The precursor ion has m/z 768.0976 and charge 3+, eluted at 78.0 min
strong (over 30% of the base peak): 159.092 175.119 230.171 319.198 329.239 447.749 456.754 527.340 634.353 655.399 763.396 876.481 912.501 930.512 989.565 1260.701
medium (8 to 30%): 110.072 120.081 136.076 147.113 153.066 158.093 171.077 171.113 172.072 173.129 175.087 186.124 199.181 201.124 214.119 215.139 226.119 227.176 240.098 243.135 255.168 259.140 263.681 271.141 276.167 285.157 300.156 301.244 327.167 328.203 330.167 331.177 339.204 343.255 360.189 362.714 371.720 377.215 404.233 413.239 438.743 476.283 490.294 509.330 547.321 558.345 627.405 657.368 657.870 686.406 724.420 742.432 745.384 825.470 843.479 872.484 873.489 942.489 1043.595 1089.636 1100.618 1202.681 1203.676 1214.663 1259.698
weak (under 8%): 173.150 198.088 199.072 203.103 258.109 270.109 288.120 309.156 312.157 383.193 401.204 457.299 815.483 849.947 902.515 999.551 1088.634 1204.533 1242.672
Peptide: [TMT6plex]-VPTQSTSIGNVILESAVTTR (0.99)
Modified residues: a TMT 6/10/11-plex tag on the N-terminus
Theoretical neutral mass: 2301.2743 Da
Mass error: -1.4 ppm
Explained intensity: 69%
Bonds covered: 18 of 19
From protein: Terribly reduced optic lobes, isoform BD (trol, A0ACD4DAU3)
Protein's organism: Drosophila melanogaster
Precursor neutral mass: 2301.271 Da
Residues the ladder does not order: P2-T3
Identified fragments: y(1) 175.119, y(2) 276.167, y(3) 377.215, y(4) 476.283, y(5) 547.321, y(6) 634.353, y(7) 763.396, y(8) 876.481, y(8)^2 438.743, y(9) 989.565, y(10) 1088.634, y(11) 1202.681, y(12) 1259.698, b(1) 329.239, b(3) 527.340, b(4) 655.399, b(5) 742.432, b(6) 843.479, b(7) 930.512, b(8) 1043.595, b(9) 1100.618, b(10) 1214.663, y(1)-NH3 158.093, y(2)-NH3 259.140, y(3)-NH3 360.189, y(7)-H2O 745.384, y(12)-NH3 1242.672, b(3)-H2O 509.330, b(5)-H2O 724.420, b(6)-H2O 825.470, b(7)-H2O 912.501, a(1) 301.244, a(4) 627.405, a(6) 815.483, a(7) 902.515, internal IG 171.113, internal GN 172.072, internal SI-CO 173.129, internal NV-CO 186.124, internal IL-CO 199.181, internal SI 201.124, internal TT 203.103, internal NV 214.119, internal LE-CO 215.139, internal IL 227.176, internal LE 243.135, internal ESA-H2O 270.109, internal GNV 271.141, internal IGN 285.157, internal ESA 288.120, internal PTQ-H2O 309.156, internal LES-H2O 312.157, internal PTQ 327.167, internal LES 330.167, internal LESA 401.204, cleaved tag 230.171, y(11)+i 1203.676, y(12)+i 1260.701

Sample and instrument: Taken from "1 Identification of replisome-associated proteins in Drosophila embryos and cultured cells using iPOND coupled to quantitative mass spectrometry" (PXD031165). Sample: Drosophila melanogaster. Sample conditions: extract: iPOND streptavidin pull-down of EdU-labelled nascent chromatin; multiplexed conditions: EdU pulse and thymidine chase replicates. For digestion, trypsin was used. Fragmentation mode: HCD.